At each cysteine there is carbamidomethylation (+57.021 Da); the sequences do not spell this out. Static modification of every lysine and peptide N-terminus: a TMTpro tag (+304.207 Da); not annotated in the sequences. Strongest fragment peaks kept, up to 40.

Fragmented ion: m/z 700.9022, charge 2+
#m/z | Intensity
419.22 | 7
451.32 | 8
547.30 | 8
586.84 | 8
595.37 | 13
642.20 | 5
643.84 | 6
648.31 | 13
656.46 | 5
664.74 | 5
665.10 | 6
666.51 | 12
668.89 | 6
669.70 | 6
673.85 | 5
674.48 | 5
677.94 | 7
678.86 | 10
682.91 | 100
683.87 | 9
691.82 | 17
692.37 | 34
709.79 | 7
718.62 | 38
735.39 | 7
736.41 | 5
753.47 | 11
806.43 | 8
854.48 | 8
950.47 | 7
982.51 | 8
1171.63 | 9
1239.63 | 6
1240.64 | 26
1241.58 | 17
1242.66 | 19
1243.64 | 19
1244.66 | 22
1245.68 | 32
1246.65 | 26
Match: NQTSAGSK
Posterior probability: 0.99
Calculated monoisotopic mass: 1399.7916 Da; Error: -1.3 ppm; Explained intensity: 24%; Bonds covered: 6 of 7; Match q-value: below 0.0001; Species: Streptomyces formicae; Measured neutral mass: 1399.790 Da
Ion assignments: 419.22 b1 | 451.32 y1 | 547.30 b2 | 595.37 y3 | 648.31 b3 | 666.51 y4 | 692.37 parent-H2O²⁺ | 753.47 y5 | 806.43 b5 | 854.48 y6 | 950.47 b7 | 982.51 y7

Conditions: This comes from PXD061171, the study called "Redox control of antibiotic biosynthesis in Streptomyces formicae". This one is from Streptomyces formicae. Recorded for this sample: material: whole-cell biomass; medium: SFM agar; time: 5 days growth. Enzyme used for proteolysis: trypsin. Spectra from Orbitrap Eclipse, fragmentation method CID. Expect fragment mass errors of up to 0.5 m/z.